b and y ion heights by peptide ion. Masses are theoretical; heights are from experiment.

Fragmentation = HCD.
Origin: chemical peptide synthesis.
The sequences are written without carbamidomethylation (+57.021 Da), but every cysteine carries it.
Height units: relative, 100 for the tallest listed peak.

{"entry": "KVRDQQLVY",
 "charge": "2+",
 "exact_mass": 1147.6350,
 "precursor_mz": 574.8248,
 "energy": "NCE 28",
 "mz_values": [434.754, 484.288, 868.500, 182.081, 281.150, 755.416, 378.212, 967.568, 499.299, 627.357, 228.171, 384.272, 314.182, 650.351],
 "intensity_values": [100, 90, 43, 23, 20, 18, 16, 14, 10, 4, 4, 2, 2, 1],
 "label": ["b7++", "b8++", "b7", "y1", "y2", "b6", "b6++", "b8", "b4", "b5", "b2", "b3", "b5++", "y5"]}

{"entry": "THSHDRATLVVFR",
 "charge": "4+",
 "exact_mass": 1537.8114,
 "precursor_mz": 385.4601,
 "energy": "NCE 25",
 "mz_values": [421.256, 510.254, 453.712, 322.187, 175.119, 559.789, 239.114, 520.324, 211.132, 403.189, 1019.502, 302.811, 906.418, 326.146, 367.670, 578.232, 538.814, 479.928],
 "intensity_values": [100, 71, 71, 62, 28, 19, 17, 17, 6, 5, 4, 4, 4, 2, 2, 1, 1, 1],
 "label": ["y3", "b9++", "b8++", "y2", "y1", "b10++", "b2", "y4", "y3++", "b7++", "b9", "b8+++", "b8", "b3", "b6++", "b5", "y9++", "y12+++"]}

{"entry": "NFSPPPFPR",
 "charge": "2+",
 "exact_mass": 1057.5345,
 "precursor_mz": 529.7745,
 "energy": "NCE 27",
 "mz_values": [710.398, 355.703, 797.430, 262.119, 613.346, 349.151, 307.176, 516.293, 399.219, 272.172, 258.650, 175.119, 419.240, 446.203, 944.499, 543.256, 472.753],
 "intensity_values": [100, 79, 72, 66, 28, 20, 15, 11, 8, 3, 1, 1, 1, 1, 1, 1, 1],
 "label": ["y6", "y6++", "y7", "b2", "y5", "b3", "y5++", "y4", "y7++", "y2", "y4++", "y1", "y3", "b4", "y8", "b5", "y8++"]}

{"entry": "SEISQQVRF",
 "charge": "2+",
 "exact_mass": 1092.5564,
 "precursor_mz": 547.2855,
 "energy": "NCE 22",
 "mz_values": [764.405, 217.082, 877.489, 439.248, 322.187, 330.166, 464.746, 549.314, 677.373, 421.256, 772.384, 417.198, 673.315, 166.086, 545.257, 928.485, 382.706, 339.190, 503.769],
 "intensity_values": [100, 81, 54, 52, 33, 30, 25, 23, 23, 16, 11, 10, 7, 4, 4, 4, 2, 2, 2],
 "label": ["y6", "b2", "y7", "y7++", "y2", "b3", "b8++", "y4", "y5", "y3", "b7", "b4", "b6", "y1", "b5", "b8", "y6++", "y5++", "y8++"]}

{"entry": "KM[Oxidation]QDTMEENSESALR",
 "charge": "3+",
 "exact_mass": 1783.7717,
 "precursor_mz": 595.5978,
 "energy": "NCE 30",
 "mz_values": [446.272, 662.347, 620.271, 175.119, 575.315, 776.390, 751.311, 880.354, 905.432, 1009.396, 288.203, 359.240, 519.223, 276.138, 605.739],
 "intensity_values": [100, 73, 65, 63, 63, 63, 58, 45, 32, 25, 23, 21, 20, 15, 12],
 "label": ["y4", "y6", "b5", "y1", "y5", "y7", "b6", "b7", "y8", "b8", "y2", "y3", "b4", "b2", "b10++"]}

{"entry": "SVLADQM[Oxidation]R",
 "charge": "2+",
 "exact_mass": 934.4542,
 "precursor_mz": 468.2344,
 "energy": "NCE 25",
 "mz_values": [749.361, 636.277, 187.108, 375.184, 565.240, 300.192, 450.213, 175.119, 371.229, 322.154, 424.718, 318.642, 283.124, 486.256],
 "intensity_values": [100, 92, 73, 68, 58, 26, 16, 5, 4, 3, 2, 2, 1, 1],
 "label": ["y6", "y5", "b2", "y6++", "y4", "b3", "y3", "y1", "b4", "y2", "y7++", "y5++", "y4++", "b5"]}

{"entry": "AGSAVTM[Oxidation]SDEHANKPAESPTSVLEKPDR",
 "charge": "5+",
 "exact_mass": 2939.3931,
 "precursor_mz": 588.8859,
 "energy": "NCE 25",
 "mz_values": [659.345, 763.396, 129.066, 216.098, 852.406, 509.267, 769.712, 287.135, 644.336, 387.199, 679.352, 175.119, 818.724, 258.150, 386.203, 702.359, 721.319, 515.294, 714.870, 551.965, 571.590, 613.658],
 "intensity_values": [100, 72, 55, 49, 48, 45, 45, 34, 28, 27, 26, 25, 24, 23, 21, 20, 17, 14, 13, 13, 11, 11],
 "label": ["y18+++", "y14++", "b2", "b3", "y23+++", "y14+++", "y21+++", "b4", "y5", "y3", "y12++", "y1", "y22+++", "y4++", "b5", "y19+++", "b8", "y4", "y13++", "y15+++", "b17+++", "y17+++"]}

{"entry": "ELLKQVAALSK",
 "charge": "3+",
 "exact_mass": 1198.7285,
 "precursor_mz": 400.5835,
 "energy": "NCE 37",
 "mz_values": [234.145, 418.266, 147.113, 347.229, 489.303, 243.134, 588.372, 612.372, 356.224, 716.430, 427.261, 422.766, 711.440, 844.525, 209.637, 174.118],
 "intensity_values": [100, 37, 33, 28, 26, 6, 6, 5, 5, 4, 2, 1, 1, 1, 1, 1],
 "label": ["y2", "y4", "y1", "y3", "y5", "b2", "y6", "b5", "b6++", "y7", "b8++", "y8++", "b6", "y8", "y4++", "y3++"]}

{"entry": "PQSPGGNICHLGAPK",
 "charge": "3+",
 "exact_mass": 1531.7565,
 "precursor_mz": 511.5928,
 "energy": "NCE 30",
 "mz_values": [610.814, 654.330, 226.119, 244.166, 313.151, 782.398, 645.306, 622.367, 372.224, 638.289, 562.287, 485.308, 147.113, 718.359, 609.788, 1123.568, 391.703, 524.735, 315.203, 581.277, 751.373, 533.777, 524.246, 1066.546, 505.266, 448.245, 311.687, 895.482, 467.225, 1220.620, 1009.525, 911.404],
 "intensity_values": [100, 79, 75, 58, 40, 28, 22, 22, 21, 20, 17, 16, 16, 8, 8, 7, 7, 7, 7, 7, 5, 5, 5, 5, 5, 4, 4, 4, 4, 4, 4, 2],
 "label": ["y12++", "y13++", "b2", "y2", "b3", "y7", "b13++", "y6", "y4", "b7", "y11++", "y5", "y1", "y14++", "b12++", "y11", "y7++", "b10++", "y3", "b11++", "b8", "y10++", "b6", "y10", "y9++", "y8++", "y6++", "y8", "b5", "y12", "y9", "b9"]}

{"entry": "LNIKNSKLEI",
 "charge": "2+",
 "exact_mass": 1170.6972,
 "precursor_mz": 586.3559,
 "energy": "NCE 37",
 "mz_values": [228.134, 831.493, 703.398, 132.102, 798.483, 529.814, 341.218, 583.356, 416.250, 670.388, 944.578, 502.324, 589.356, 456.287, 261.145, 520.809, 911.567, 399.745, 472.792, 469.313, 1058.620, 374.229, 1040.610],
 "intensity_values": [100, 22, 13, 10, 9, 9, 8, 7, 7, 7, 6, 6, 6, 6, 6, 5, 5, 4, 3, 2, 2, 2, 1],
 "label": ["b2", "y7", "y6", "y1", "b7", "y9++", "b3", "b5", "y7++", "b6", "y8", "y4", "y5", "b8++", "y2", "b9++", "b8", "b7++", "y8++", "b4", "y9", "y3", "b9"]}

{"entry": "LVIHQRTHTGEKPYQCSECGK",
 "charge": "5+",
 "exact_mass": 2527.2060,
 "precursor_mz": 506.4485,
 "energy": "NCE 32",
 "mz_values": [734.997, 364.165, 689.311, 740.270, 213.160, 650.332, 204.134, 1128.445, 493.208, 564.726, 721.806, 147.113],
 "intensity_values": [100, 79, 78, 47, 46, 34, 27, 25, 24, 24, 21, 19],
 "label": ["y18+++", "y3", "y17+++", "y6", "b2", "b16+++", "y2", "y9", "y4", "y9++", "y12++", "y1"]}